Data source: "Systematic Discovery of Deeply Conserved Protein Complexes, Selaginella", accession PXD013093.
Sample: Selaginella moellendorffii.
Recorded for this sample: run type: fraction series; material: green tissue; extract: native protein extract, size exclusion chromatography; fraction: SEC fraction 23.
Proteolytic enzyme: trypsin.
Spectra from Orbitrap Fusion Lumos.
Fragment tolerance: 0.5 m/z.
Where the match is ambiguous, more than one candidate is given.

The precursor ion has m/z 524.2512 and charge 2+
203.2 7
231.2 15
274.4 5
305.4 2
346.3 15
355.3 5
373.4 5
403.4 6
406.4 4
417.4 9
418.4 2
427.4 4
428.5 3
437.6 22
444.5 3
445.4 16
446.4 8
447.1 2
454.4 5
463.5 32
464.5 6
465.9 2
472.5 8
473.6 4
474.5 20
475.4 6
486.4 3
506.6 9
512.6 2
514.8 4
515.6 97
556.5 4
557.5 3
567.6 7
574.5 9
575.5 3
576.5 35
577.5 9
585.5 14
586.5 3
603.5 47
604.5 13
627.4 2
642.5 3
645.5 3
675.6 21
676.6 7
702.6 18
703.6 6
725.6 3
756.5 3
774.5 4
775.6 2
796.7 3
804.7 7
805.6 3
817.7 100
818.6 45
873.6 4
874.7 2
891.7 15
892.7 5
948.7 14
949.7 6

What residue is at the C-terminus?
Arginine, R.

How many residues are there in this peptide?
Residue count: 9.

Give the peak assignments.
a2 (203.2), b2 (231.2), y2 (274.4), b3 (346.3), y3 (403.4), a4 (417.4), b4-H2O (427.4), b4 (445.4), y4 (474.5), y4 13C (475.4), precursor-H2O(2+) (515.6), b5-H2O (556.5), b5 (574.5), b5 13C (575.5), y5-H2O (585.5), y5 (603.5), y5 13C (604.5), b6-H2O (627.4), b6 (645.5), y6 (702.6), y6 13C (703.6), b7-H2O (756.5), b7 (774.5), b7 13C (775.6), y7 (817.7), y7 13C (818.6), b8 (873.6), b8 13C (874.7)

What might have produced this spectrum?
1) TEDVEAEVR [99%]

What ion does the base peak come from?
Assignment for m/z 817.7: y7, i.e. the last 7 residues (DVEAEVR), charge 1+.

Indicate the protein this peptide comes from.
Enoyl reductase (ER) domain-containing protein (SELMODRAFT_272108, D8T383), residues 230 to 238; the same sequence is also encoded elsewhere (other genes: 1).

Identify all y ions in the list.
y2, y3, y4, y5, y6 and y7.